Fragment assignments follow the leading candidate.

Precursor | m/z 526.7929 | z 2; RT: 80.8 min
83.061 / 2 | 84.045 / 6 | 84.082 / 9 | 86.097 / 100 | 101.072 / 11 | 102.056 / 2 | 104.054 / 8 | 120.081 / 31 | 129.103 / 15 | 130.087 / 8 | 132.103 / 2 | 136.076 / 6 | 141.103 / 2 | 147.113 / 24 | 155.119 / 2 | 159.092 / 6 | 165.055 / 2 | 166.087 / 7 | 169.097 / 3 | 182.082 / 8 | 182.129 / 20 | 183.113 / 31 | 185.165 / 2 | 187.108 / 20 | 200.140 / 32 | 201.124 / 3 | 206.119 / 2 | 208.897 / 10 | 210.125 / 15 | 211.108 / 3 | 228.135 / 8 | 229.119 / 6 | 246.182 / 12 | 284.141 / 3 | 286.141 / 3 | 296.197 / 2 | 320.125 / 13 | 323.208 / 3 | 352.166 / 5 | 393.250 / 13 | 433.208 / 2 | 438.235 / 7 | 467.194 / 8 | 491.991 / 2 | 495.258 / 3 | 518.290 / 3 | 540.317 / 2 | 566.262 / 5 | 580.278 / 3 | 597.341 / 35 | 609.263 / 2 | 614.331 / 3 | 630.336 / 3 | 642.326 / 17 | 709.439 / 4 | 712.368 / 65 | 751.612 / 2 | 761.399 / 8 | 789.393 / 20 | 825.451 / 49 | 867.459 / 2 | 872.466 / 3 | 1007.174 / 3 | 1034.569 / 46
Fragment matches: Q-NH3 immonium at 84.045 | K-NH3 immonium at 84.082 | L/I immonium at 86.097 | a1 at 101.072 | F immonium at 120.081 | y1-H2O at 129.103 | y1-NH3 at 130.087 | y1 at 147.113 | a2 at 200.140 | ID-CO internal at 201.124 | b2-H2O at 210.125 | b2-NH3 at 211.108 | b2 at 228.135 | ID internal at 229.119 | y2 at 246.182 | IDG internal at 286.141 | DGF internal at 320.125 | b3-H2O at 323.208 | GFF internal at 352.166 | y3 at 393.250 | IDGF internal at 433.208 | b4-H2O at 438.235 | DGFF internal at 467.194 | b5-H2O at 495.258 | y4 at 540.317 | y5 at 597.341 | b6-H2O at 642.326 | y6 at 712.368 | b7-H2O at 789.393 | y7 at 825.451
Match: QVIDGFFVK [0.99]
Chemical formula: C51H77N11O13; Monoisotopic mass: 1051.5702 Da; Mass error: +1.0 ppm; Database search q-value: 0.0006; Protein match: Structure-specific endonuclease subunit MUS81 (MUS81, Q96NY9); Measured neutral mass: 1051.571 Da

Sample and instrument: Sample source (organism): Homo sapiens. Sample conditions: material: ovarian tumor tissue; clinical group: high-grade serous ovarian carcinoma; extract: MHC class I immunoprecipitated peptides (W6/32). Digestion enzyme: none used. Mass spectrometer: Q Exactive HF.